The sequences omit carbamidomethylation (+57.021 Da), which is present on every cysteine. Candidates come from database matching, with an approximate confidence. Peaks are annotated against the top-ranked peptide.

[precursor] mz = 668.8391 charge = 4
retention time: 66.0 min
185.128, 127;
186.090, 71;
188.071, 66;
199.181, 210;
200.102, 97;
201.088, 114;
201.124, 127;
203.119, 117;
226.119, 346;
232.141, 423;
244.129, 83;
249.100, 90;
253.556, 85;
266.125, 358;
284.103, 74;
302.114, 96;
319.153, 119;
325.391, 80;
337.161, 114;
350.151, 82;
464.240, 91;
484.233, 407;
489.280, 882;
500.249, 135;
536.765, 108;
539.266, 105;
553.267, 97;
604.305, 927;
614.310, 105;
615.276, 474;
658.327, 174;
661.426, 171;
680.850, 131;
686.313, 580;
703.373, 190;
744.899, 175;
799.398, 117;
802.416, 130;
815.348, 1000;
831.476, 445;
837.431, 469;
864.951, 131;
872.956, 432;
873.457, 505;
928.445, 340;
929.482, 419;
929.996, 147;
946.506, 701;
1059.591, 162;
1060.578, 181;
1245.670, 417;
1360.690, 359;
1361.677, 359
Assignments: b(7) = 815.348, y(5) = 604.305, y(4) = 489.280, y(8) = 946.506, b(6) = 686.313, y(15)²⁺ M+1 = 873.457, b(5) = 615.276, y(14)²⁺ = 837.431, y(7) = 831.476, y(15)²⁺ = 872.956, y(2) = 232.141, y(16)²⁺ = 929.482, y(10) = 1245.670, b(4) = 484.233, y(11) = 1360.690, b(2) = 266.125, b(8) = 928.445, y(6) = 703.373, y(12)²⁺ = 744.899, y(9) = 1059.591, b(9)²⁺ = 500.249, y(11)²⁺ = 680.850, internal LA = 185.128, b(3)-H2O = 319.153, internal AE = 201.088, b(3) = 337.161, internal QA = 200.102, internal DW = 302.114, b(2)-NH3 = 249.100, internal KD = 244.129, internal AN = 186.090
Best candidate: HQAFMAELAANKDWLDKVDKEGR (99%)
Calculated monoisotopic mass: 2671.3177 Da
Matched intensity: 78%
Observed mass: 2671.327 Da
Order taken from the database: H1-Q2, A10-N11, K20-E21, G22-R23

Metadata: Sampled organism(s): Homo sapiens. The study compares the global phosphoproteomes of two patient-matched colon cancer cell lines, SW480 (primary tumour) and SW620 (lymph node metastasis), to find constitutive signalling changes linked to metastasis. Three replicate samples (A, B, C) were fractionated and enriched for phosphopeptides by IMAC or TiO2, with non-enriched peptide runs also acquired. Sample conditions: material: cultured colon cancer cells; method: Q Exactive LC-MS/MS. The protein sample was treated with trypsin for digestion. The technique used to fragment the peptides was HCD.